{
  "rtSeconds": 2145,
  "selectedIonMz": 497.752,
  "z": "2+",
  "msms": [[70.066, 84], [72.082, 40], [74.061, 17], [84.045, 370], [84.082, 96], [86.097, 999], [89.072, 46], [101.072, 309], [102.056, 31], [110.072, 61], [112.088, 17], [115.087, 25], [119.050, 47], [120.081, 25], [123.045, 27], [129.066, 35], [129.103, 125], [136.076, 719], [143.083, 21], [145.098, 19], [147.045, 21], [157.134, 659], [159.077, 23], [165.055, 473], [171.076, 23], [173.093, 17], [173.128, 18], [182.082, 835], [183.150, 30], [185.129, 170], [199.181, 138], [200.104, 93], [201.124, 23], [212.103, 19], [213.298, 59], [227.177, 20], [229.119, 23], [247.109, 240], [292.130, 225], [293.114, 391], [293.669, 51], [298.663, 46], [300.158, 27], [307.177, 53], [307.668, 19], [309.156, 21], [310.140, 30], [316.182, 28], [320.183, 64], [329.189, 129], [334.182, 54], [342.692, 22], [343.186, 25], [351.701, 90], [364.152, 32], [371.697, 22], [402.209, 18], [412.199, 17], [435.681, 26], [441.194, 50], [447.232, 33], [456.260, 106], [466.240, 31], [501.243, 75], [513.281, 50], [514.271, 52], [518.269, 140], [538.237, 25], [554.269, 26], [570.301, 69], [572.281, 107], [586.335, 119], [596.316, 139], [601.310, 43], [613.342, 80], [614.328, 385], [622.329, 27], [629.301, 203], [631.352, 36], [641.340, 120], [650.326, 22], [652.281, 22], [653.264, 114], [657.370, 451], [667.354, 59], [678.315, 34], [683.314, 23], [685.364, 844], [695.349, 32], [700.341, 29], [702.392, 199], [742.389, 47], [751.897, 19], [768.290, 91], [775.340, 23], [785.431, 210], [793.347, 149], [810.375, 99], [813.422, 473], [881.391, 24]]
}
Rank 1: ALDRGTAQY
How sure: 99%
Modifications: none
Molecular formula: C42H67N13O15
Explained intensity: 68%
Backbone bonds with an ion: 7 of 8
Taxon: Homo sapiens
Neutral mass: 993.489 Da
Interpreted peaks: imm. T at 74.061, imm. Q-NH3 at 84.045, imm. L/I at 86.097, imm. Q at 101.072, imm. R-NH3 at 112.088, imm. Y at 136.076, internal TA-CO at 145.098, a2 at 157.134, internal GT at 159.077, internal TA at 173.093, y1 at 182.082, b2 at 185.129, internal AQ at 200.104, internal LD-CO at 201.124, internal LD at 229.119, y2-H2O at 292.130, y2-NH3 at 293.114, b6-H2O 2+ at 298.663, b3 at 300.158, b6 2+ at 307.668, y2 at 310.140, b7-H2O 2+ at 334.182, b7 2+ at 343.186, y3-NH3 at 364.152, b4 at 456.260, b5 at 513.281, a6 at 586.335, b6-H2O at 596.316, b6 at 614.328, a7 at 657.370, b7-H2O at 667.354, y6-NH3 at 678.315, b7 at 685.364, y6 at 695.349, a8 at 785.431, y7-NH3 at 793.347, y7 at 810.375, b8 at 813.422

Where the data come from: Material from Homo sapiens was analysed. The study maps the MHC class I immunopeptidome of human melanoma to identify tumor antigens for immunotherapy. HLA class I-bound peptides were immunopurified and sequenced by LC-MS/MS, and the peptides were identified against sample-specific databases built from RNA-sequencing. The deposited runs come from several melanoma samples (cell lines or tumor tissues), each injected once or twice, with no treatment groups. The sample: extract: MHC class I immunoprecipitated peptides. No protease was used to prepare these peptides. The peptides were measured on orbitrap.